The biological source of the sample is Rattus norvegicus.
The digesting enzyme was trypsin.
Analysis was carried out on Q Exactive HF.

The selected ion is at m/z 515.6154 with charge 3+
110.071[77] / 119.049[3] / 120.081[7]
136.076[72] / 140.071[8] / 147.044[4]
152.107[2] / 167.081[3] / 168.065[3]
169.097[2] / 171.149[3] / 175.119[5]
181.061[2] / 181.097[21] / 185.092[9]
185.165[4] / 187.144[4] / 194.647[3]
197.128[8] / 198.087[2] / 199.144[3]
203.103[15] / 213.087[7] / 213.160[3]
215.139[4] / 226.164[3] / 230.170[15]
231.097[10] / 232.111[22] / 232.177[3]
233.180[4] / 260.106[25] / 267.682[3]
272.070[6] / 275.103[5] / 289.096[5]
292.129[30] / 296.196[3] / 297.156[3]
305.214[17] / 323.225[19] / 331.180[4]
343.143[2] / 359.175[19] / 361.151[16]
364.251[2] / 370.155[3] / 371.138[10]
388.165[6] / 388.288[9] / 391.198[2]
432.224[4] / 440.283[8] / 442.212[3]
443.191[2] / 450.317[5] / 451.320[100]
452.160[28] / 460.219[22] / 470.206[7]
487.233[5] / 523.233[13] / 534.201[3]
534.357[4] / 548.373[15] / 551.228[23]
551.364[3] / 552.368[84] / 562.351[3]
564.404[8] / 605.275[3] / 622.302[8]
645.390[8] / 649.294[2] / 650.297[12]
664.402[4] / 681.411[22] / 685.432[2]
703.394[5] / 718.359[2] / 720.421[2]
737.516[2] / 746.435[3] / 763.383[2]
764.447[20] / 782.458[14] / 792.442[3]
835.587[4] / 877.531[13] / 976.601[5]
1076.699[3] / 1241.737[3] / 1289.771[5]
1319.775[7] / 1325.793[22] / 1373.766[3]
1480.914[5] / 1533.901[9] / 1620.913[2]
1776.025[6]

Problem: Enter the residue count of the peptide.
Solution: Peptide length = 10 residues.

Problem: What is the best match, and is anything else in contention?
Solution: YQC(+57.02)VVLTETK(+304.21)
How sure: 0.99

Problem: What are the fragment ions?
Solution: 136.08 = immonium Y, 171.15 = int VV-CO, 185.17 = int VL-CO, 187.14 = int LT-CO, 197.13 = int LT-H2O, 199.14 = int VV, 203.10 = int TE-CO, 213.09 = int TE-H2O, 213.16 = int VL, 215.14 = int LT, 226.16 = y1 2+, 231.10 = int TE, 232.11 = int C(+57.02)V-CO, 260.11 = int C(+57.02)V, 267.68 = y2-H2O 2+, 275.10 = b2-NH3, 289.10 = int QC(+57.02), 292.13 = b2, 305.21 = tag ion, 359.18 = int C(+57.02)VV, 388.17 = int QC(+57.02)V, 451.32 = y1, 452.16 = b3, 487.23 = int QC(+57.02)VV, 523.23 = a4, 534.20 = b4-NH3, 534.36 = y2-H2O, 551.23 = b4, 552.37 = y2, 622.30 = a5, 650.30 = b5, 681.41 = y3, 763.38 = b6, 764.45 = y4-H2O, 782.46 = y4, 877.53 = y5-H2O, 976.60 = y6-H2O